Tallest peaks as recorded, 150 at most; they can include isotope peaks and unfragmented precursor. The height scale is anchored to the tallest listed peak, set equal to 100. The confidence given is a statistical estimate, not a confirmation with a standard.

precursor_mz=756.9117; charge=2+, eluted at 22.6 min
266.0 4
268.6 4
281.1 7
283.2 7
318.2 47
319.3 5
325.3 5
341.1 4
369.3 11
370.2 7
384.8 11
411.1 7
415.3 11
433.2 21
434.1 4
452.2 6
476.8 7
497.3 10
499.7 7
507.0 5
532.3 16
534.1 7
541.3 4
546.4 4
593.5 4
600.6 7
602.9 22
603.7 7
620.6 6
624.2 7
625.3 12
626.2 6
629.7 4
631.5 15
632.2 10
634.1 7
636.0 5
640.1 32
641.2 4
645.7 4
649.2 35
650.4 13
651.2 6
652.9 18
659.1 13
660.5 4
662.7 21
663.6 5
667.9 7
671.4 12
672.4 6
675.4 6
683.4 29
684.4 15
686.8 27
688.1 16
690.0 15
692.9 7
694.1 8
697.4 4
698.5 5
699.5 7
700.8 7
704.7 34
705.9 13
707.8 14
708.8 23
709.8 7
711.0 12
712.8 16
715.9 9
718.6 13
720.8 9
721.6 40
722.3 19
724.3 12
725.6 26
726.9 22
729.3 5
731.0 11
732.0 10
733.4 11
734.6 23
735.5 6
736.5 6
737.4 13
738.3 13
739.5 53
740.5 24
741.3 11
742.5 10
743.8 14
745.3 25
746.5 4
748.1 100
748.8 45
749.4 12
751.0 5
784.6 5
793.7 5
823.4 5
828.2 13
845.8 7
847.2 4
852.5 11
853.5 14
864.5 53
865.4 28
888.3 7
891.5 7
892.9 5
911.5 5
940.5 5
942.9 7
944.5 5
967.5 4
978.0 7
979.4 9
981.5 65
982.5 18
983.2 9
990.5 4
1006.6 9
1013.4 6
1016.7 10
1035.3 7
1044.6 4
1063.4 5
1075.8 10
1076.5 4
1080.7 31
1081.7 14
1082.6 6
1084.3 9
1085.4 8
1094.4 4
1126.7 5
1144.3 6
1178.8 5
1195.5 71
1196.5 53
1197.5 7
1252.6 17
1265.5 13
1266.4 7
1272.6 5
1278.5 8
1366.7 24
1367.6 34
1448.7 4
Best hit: RLVQQGGIEVDGNK (prob. 99%)
Mods: none
Formula: C63H109N21O22
Precursor mass error: +2.1 ppm
Share of listed intensity explained: 34%
Neutral mass: 1511.809 Da
Stretches of unproven order: R1-V3
Peak identities: [(318.2, "y3"), (433.2, "y4"), (532.3, "y5"), (1016.7, "y10"), (369.3, "b3"), (497.3, "b4"), (625.3, "b5"), (739.5, "b7"), (852.5, "b8"), (981.5, "b9"), (1080.7, "b10"), (1195.5, "b11"), (1252.6, "b12"), (1366.7, "b13"), (722.3, "b7-NH3"), (748.1, "p-H2O 2+"), (748.8, "p-NH3 2+"), (434.1, "y4 isotope"), (626.2, "b5 isotope"), (740.5, "b7 isotope"), (982.5, "b9 isotope"), (1081.7, "b10 isotope"), (1196.5, "b11 isotope")]

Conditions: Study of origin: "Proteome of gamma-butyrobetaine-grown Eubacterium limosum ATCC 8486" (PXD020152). The sample is from Eubacterium limosum. Conditions of this sample: strain: ATCC 8486; genome: CP019962.1; material: cells; treatment: gamma-butyrobetaine as growth substrate; dose: 50 mM; medium: defined anaerobic low salt medium. Proteins were proteolysed with trypsin. Mass spectrometer: Orbitrap Fusion. Fragments were measured at unit resolution, so match them within 0.5 m/z.